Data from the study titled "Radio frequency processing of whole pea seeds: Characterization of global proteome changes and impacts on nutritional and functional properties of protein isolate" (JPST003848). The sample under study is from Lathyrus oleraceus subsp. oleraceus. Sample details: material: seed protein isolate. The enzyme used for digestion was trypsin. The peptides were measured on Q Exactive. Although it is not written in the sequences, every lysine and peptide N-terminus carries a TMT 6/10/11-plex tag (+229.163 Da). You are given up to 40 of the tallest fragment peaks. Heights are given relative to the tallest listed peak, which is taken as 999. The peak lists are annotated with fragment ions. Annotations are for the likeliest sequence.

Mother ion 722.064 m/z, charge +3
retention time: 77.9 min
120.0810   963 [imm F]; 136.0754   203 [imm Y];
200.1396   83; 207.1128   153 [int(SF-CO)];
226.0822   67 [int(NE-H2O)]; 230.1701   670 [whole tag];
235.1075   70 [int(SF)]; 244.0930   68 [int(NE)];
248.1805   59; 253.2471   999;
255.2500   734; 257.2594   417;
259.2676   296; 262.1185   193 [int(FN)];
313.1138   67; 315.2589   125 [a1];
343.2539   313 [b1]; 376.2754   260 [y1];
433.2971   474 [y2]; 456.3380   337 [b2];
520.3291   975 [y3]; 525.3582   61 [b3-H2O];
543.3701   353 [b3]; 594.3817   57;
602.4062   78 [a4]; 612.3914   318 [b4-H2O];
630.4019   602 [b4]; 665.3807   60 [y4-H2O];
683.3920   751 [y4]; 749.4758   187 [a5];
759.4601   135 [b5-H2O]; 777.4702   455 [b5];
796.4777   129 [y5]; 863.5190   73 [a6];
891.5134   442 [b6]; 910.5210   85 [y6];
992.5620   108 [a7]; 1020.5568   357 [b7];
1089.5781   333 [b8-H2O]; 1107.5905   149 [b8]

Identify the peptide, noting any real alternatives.
LLSSFNESFNLYSGK
Est. probability: 99%
Other contenders: none found

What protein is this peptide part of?
phenylalanine ammonia-lyase (KIW84_062289, A0A9D4W4V8, Pisum sativum), residues 292 to 306.